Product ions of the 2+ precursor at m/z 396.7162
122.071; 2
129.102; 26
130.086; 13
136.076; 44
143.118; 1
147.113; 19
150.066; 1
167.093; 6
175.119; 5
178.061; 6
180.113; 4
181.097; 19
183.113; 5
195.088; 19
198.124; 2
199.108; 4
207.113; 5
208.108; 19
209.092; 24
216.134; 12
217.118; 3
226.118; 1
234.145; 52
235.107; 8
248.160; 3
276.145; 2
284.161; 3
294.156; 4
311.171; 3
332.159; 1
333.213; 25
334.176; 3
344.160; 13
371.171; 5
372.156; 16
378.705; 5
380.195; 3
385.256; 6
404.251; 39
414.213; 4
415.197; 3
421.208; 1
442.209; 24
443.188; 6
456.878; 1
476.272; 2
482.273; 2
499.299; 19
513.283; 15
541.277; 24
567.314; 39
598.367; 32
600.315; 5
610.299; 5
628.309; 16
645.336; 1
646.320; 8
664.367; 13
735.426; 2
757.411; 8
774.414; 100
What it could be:
- QPYAVSK: high
Mods: none | Formula: C36H57N9O11 | Precursor error: +0.1 ppm | Measured neutral mass: 791.418 Da | Order taken from the database: none
Peak labels:
- y1, 147.113
- y2, 234.145
- y3, 333.213
- y4, 404.251
- y5, 567.314
- y5^2, 284.161
- y6, 664.367
- b2, 226.118
- b6, 646.320
- y1-H2O, 129.102
- y1-NH3, 130.086
- y2-H2O, 216.134
- y2-NH3, 217.118
- b2-H2O, 208.108
- b2-NH3, 209.092
- b3-H2O, 371.171
- b3-NH3, 372.156
- b4-H2O, 442.209
- b4-NH3, 443.188
- b5-H2O, 541.277
- b6-H2O, 628.309
- a2, 198.124
- int(YA-CO), 207.113
- int(YA), 235.107
- int(PYA), 332.159
- int(YAV), 334.176
- int(YAVS), 421.208
- Imm-Y, 136.076

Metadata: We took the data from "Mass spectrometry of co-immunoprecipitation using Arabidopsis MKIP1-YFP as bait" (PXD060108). The sample was obtained from Arabidopsis thaliana. The sample: strain: Col-0; extract: anti-YFP co-immunoprecipitate. Digestion protease: trypsin. For these measurements the instrument was Q Exactive. Processing: isotope clusters collapsed and converted to charge 1; other peaks left as measured.